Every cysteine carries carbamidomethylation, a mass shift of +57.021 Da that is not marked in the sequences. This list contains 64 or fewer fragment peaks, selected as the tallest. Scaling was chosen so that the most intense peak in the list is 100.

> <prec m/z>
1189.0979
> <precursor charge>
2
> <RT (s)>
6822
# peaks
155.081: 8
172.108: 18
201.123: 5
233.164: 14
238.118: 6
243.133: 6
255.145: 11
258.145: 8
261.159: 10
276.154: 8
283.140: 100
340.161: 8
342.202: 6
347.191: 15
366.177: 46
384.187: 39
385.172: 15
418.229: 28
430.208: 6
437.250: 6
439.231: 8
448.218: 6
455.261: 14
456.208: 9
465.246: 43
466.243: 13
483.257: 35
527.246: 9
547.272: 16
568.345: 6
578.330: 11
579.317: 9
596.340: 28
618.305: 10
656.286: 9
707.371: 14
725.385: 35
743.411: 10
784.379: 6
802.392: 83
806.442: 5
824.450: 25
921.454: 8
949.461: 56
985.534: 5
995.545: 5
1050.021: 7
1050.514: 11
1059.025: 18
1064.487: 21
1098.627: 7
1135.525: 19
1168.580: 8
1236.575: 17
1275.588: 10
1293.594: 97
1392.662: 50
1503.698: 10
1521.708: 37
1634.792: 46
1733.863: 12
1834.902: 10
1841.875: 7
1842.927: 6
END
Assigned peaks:
internal-PG 155.081
internal-TV 201.123
a2 233.164
internal-LE 243.133
y2-H2O 258.145
b2 261.159
y2 276.154
internal-PGQ 283.140
internal-VLE 342.202
y3 347.191
internal-PGQT 384.187
internal-PSAE 385.172
y4 418.229
internal-PSAEA 456.208
internal-PGQTV 483.257
internal-PSAEAA 527.246
y5 547.272
internal-PGQTVL 596.340
y6 618.305
b7 743.411
y8-H2O 784.379
y8 802.392
y9 949.461
b9 985.534
y21-H2O++ 1050.021
y21-NH3++ 1050.514
y21++ 1059.025
y10 1064.487
y11 1135.525
y12 1236.575
y13-H2O 1275.588
y13 1293.594
y14 1392.662
y15-H2O 1503.698
y15 1521.708
y16 1634.792
y17 1733.863
y18 1834.902
Match: FLPGQTVLEVGTADFPSAEAAEK
Probability correct: 0.99
Mods: none | Monoisotopic mass: 2376.1849 Da | Protein match: NifU domain protein (SPO0382, Q5LXH0) | Residues: 16-38 | Taxon: Ruegeria pomeroyi | Precursor neutral mass: 2376.181 Da | Order not shown by the fragments: F1-L2, P3-Q5, P16-S17, E22-K23

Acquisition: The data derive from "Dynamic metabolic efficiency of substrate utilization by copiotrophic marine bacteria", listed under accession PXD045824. Organisms in this study: Alteromonas macleodii and Ruegeria pomeroyi DSS-3. Sample details: strain: DSS-3; material: cells; medium: glucose + acetate. Proteins were subjected to digestion with trypsin. Measurements were performed with Orbitrap Fusion as the instrument.